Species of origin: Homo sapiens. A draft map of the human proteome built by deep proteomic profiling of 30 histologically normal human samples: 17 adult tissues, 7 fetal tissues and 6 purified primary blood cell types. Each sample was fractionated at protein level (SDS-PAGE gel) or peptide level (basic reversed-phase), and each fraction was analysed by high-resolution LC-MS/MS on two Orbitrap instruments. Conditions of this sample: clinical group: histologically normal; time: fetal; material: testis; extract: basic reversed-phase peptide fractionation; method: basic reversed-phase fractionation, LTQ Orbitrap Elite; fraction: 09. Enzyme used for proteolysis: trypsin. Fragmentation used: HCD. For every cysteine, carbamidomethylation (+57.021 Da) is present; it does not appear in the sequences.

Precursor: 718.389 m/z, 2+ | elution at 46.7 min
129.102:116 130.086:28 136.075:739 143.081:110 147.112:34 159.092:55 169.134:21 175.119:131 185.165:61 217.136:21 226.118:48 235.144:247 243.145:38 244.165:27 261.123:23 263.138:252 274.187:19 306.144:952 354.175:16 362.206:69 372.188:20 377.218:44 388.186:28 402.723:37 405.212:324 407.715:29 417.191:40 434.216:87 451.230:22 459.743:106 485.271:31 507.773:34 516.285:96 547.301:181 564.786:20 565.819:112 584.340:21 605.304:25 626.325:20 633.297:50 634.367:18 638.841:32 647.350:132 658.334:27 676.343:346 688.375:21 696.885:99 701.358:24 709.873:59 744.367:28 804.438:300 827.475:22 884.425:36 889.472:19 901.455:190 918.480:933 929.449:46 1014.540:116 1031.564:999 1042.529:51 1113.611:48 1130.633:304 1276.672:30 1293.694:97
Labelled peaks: 175.119 [y1 +R] | 274.187 [y2 +V] | 434.216 [y3 +C] | 547.301 [y4 +I] | 676.343 [y5 +E] | 804.438 [y6 +K] | 402.723 [y6++] | 918.480 [y7 +N] | 459.743 [y7++] | 1031.564 [y8 +I] | 516.285 [y8++] | 1130.633 [y9 +V] | 565.819 [y9++] | 1293.694 [y10 +Y] | 647.350 [y10++] | 143.081 [b1 +(carb)-V] | 306.144 [b2 +Y] | 405.212 [b3 +V] | 889.472 [b7] | 417.191 [y3-NH3] | 658.334 [y5-H2O] | 901.455 [y7-NH3] | 451.230 [y7-NH3++] | 1014.540 [y8-NH3] | 507.773 [y8-NH3++] | 1113.611 [y9-NH3] | 1276.672 [y10-NH3] | 638.841 [y10-NH3++] | 377.218 [a3] | 709.873 [precursor-NH3++] | 235.144 [int(YV-CO)] | 243.145 [int(NK)] | 263.138 [int(YV)] | 354.175 [int(NKE-H2O)] | 372.188 [int(NKE)] | 485.271 [int(INKE)] | 136.075 [Y immonium]
Proposed peptides:
- (carb)-VYVINKEICVR: 99%
Modified residues: carbamylation on the N-terminus; Theoretical neutral mass: 1434.7653 Da; Explained intensity: 87%; Residues the ladder does not order: none